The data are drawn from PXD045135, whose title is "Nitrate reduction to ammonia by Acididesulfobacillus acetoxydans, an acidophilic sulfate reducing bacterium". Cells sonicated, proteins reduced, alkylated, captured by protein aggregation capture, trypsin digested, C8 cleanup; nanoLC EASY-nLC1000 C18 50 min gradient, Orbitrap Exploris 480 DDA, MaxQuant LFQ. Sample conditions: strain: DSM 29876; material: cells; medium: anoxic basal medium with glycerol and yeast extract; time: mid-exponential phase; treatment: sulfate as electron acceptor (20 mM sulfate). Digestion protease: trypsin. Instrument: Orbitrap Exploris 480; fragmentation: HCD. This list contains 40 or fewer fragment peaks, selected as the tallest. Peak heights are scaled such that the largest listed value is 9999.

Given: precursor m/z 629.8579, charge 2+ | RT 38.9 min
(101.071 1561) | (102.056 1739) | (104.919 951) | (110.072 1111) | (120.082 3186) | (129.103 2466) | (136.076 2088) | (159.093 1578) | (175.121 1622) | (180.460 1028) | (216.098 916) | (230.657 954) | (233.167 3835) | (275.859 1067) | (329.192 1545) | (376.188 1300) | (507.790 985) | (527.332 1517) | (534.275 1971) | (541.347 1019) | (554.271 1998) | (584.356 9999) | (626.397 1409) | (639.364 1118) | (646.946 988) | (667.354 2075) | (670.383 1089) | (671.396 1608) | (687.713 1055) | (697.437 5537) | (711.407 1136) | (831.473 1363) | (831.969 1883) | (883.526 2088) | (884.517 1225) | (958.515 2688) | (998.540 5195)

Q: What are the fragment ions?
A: 120.082 -> Imm-F, 159.093 -> Imm-W, 175.121 -> y1, 233.167 -> a2, 376.188 -> b3, 527.332 -> y5, 584.356 -> y6, 697.437 -> y7, 883.526 -> y8, 998.540 -> y9

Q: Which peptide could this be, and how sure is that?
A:
1. FLDWIGPALAR, confident

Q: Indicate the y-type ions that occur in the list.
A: y1, y5, y6, y7, y8 and y9.

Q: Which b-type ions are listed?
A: b3.